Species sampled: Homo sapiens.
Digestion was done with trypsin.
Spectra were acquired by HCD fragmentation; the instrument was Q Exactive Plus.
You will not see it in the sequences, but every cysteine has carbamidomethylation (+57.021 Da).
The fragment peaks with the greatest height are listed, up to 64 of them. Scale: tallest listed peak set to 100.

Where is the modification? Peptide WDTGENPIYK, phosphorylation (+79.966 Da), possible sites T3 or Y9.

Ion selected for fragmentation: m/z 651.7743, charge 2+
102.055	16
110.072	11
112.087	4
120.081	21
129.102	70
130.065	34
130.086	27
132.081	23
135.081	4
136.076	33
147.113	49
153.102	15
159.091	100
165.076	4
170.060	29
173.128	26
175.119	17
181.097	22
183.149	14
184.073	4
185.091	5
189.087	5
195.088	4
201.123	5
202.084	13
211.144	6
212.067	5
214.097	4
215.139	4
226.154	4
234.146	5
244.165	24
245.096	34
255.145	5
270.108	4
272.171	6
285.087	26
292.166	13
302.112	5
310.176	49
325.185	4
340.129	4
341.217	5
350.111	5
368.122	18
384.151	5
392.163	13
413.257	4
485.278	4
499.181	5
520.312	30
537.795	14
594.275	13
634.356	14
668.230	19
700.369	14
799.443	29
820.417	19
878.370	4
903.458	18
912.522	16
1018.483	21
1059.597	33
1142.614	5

Assigned site T3: WDT[+79.9663]GENPIYK. The modification must be on T3, not on Y9, to fit y2 at 310.176, y4 at 520.312 and y7 at 820.417.

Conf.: confident
Peak annotations: y1 (147.11); y2 (310.18); y4 (520.31); y5 (634.36); y7 (820.42); b2 (302.11); y1-H2O (129.10); y1-NH3 (130.09); y2-H2O (292.17); y8-H3PO4 (903.46); y9-H3PO4 (1018.48); int NPI (325.19); immonium E (102.06); immonium Y (136.08); immonium W (159.09)
Likely also present: PM[+15.9949]FIVNTNVPR (2+), giving y1 (175.12); b2 (245.10); y2 (272.17); b3 (392.16); y6 (700.37); y7 (799.44); y8 (912.52); y9 (1059.60)